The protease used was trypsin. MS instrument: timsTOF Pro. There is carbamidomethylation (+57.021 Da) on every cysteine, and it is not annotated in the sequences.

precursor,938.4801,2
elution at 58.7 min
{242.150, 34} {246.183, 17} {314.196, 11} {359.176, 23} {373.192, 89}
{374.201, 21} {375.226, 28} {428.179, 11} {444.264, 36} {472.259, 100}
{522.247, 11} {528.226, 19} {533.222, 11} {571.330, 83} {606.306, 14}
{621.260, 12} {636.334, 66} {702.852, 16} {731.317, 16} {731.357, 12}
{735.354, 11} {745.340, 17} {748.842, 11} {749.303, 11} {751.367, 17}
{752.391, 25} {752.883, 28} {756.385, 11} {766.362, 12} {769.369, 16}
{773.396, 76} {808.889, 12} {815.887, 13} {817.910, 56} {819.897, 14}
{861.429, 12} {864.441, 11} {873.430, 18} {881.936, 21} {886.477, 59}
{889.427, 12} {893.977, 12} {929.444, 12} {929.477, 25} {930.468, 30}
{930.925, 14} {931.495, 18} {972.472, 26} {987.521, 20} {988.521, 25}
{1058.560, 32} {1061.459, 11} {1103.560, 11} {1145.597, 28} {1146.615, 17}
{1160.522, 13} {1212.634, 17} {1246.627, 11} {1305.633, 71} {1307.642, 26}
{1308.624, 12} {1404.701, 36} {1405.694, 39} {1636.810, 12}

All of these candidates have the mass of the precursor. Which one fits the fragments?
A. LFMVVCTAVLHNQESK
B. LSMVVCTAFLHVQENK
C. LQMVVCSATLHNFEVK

LQMVVCSATLHNFEVK, listed as C.

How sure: near certain
Fragment assignments: 246.183 (y2), 375.226 (y3), 636.334 (y5), 773.396 (y6), 886.477 (y7), 987.521 (y8), 1058.560 (y9), 1145.597 (y10), 1305.633 (y11), 1404.701 (y12), 702.852 (y12++), 752.391 (y13++), 817.910 (y14++), 881.936 (y15++), 242.150 (b2), 373.192 (b3), 472.259 (b4), 571.330 (b5), 731.357 (b6), 889.427 (b8), 1103.560 (b10), 751.367 (b13++), 815.887 (b14++), 808.889 (y14-H2O++), 873.430 (y15-NH3++), 972.472 (b9-H2O), 444.264 (a4), 861.429 (a8), 929.477 (parent-H2O++), 359.176 (internal-QMV), 1405.694 (y12 M+1)